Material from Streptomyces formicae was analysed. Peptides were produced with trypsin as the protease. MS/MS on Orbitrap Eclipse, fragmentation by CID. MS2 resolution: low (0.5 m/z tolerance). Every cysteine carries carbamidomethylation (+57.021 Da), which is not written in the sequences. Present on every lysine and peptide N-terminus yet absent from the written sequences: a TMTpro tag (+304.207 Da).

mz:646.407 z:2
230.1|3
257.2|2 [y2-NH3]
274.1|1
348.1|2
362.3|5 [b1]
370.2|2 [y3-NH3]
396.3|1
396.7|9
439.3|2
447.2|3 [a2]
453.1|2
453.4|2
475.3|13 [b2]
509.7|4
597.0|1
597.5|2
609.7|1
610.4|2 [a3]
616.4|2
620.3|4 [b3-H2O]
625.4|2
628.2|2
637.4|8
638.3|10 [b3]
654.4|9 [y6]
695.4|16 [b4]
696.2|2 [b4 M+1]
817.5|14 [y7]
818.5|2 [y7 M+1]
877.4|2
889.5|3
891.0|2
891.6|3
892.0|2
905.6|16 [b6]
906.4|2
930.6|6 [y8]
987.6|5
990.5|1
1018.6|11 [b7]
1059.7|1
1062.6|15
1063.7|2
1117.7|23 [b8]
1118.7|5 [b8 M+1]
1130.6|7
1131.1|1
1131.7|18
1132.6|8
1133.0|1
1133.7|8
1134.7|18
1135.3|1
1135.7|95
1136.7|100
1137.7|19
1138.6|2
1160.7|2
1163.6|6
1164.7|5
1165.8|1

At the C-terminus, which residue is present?
Arginine (R).

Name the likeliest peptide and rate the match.
#1 GLYGPLIVR (99%)